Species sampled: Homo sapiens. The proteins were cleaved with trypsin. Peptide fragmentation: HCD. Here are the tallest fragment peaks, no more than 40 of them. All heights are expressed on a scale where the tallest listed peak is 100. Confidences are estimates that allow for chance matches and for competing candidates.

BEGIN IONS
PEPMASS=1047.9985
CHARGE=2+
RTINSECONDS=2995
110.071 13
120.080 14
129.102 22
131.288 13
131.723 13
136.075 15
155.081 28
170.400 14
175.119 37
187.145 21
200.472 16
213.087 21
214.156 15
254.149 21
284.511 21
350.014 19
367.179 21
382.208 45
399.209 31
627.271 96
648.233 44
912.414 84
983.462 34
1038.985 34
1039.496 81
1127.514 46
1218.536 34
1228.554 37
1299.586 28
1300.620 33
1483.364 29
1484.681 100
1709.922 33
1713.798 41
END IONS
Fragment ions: 175.12 (y1 +R) | 627.27 (y5) | 912.41 (y7 +WV) | 983.46 (y8 +A) | 1127.51 (y10 +GS) | 1228.55 (y11 +T) | 1299.59 (y12 +A) | 1484.68 (y14 +GQ) | 1713.80 (y16 +TQ) | 155.08 (b2 +PG) | 254.15 (b3 +V) | 382.21 (b4 +Q) | 1038.99 (p-H2O^2+) | 1039.50 (p-NH3^2+) | 136.08 (imm(Y))
Leading candidate: PGVQTQGQATGSAWVSSYDR (confidence 99%)
Mods: none; Chemical formula: C89H135N27O32; Calculated mass: 2093.9766 Da; Mass error: +2.8 ppm; Share of listed intensity explained: 63%; Bonds covered: 11 of 19; Measured neutral mass: 2093.982 Da; Order not shown by the fragments: P1-G2, T5-Q6, G7-Q8, G11-S12, W14-V15, S16-D19